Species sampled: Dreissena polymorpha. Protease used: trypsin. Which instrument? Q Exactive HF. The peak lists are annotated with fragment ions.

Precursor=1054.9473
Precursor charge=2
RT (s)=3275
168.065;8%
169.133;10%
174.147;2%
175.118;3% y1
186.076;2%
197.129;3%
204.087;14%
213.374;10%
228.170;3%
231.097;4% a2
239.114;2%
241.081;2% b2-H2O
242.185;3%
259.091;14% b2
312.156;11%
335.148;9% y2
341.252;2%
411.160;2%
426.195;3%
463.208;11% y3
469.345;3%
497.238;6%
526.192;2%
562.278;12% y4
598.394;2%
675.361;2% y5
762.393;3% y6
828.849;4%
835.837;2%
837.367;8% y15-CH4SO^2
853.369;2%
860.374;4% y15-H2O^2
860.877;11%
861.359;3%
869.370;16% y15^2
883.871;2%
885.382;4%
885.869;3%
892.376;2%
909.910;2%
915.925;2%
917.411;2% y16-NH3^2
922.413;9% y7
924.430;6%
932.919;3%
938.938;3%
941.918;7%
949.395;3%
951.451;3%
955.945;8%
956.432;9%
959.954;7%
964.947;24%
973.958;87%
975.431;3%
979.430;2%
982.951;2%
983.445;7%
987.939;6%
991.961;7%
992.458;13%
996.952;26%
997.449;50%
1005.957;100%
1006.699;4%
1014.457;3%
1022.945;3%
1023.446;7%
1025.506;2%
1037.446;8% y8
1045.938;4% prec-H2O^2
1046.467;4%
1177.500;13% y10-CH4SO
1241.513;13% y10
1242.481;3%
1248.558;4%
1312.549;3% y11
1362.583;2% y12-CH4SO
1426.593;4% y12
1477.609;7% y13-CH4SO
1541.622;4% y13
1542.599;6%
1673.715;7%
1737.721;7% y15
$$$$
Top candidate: EEIPVDNAGM(ox)DC(cam)SIVQC(cam)R
Probability correct: 90%
Molecular formula: C83H137N25O33S3 | Monoisotopic mass: 2107.8973 Da | Matched intensity: 23% | Cleavages seen: 14 of 17 | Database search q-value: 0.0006 | Observed mass: 2107.880 Da | Residues whose order the peaks leave open: P4-V5, G9-M10